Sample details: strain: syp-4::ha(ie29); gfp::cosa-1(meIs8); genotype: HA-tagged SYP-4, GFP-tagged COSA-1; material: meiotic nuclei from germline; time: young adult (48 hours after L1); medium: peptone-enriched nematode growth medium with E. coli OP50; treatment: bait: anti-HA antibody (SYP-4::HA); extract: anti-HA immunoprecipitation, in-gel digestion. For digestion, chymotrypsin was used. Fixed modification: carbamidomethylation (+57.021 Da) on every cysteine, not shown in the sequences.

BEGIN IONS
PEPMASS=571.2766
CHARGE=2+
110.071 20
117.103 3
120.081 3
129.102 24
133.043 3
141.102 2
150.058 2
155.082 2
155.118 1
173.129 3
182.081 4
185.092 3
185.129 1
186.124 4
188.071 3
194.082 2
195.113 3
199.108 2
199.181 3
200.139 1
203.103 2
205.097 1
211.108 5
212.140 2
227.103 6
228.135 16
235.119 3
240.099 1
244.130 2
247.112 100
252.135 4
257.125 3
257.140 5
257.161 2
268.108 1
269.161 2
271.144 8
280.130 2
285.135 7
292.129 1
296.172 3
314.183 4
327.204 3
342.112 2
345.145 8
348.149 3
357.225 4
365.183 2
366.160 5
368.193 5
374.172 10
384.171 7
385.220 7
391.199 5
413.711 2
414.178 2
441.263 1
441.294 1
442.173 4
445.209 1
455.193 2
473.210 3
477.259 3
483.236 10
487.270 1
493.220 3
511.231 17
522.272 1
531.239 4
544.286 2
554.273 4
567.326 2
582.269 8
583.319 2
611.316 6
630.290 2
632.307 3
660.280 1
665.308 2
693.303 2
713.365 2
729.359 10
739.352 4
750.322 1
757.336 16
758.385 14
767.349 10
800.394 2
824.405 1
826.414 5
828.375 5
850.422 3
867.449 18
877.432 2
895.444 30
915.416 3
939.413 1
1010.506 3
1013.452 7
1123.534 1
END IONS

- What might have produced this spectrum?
  KGQAPEFHPM
ID confidence: 99%

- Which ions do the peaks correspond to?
  y1+: 150.058
y2+: 247.112
y3+: 384.171
y4+: 531.239
y5+: 660.280
y6+: 757.336
y7+: 828.375
y9+: 1013.452
b2+: 186.124
b3+: 314.183
b4+: 385.220
b6+: 611.316
b7+: 758.385
b8+: 895.444
y3-H2O+: 366.160
y8-NH3+: 939.413
b3-H2O+: 296.172
b4-NH3+: 368.193
b8-H2O+: 877.432
a4+: 357.225
a6+: 583.319
a8+: 867.449
int(PE-CO): 199.108
int(PE): 227.103
int(HP): 235.119
int(GQA): 257.125
int(FH-CO): 257.140
int(FH): 285.135
int(PEF): 374.172
int(EFH): 414.178
int(APEF): 445.209
int(PEFH): 511.231
H immonium: 110.071
F immonium: 120.081

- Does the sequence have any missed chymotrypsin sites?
  1 skipped, after F7.

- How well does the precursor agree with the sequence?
  By calculation the m/z is 571.2766, which means an error of 0.0 ppm.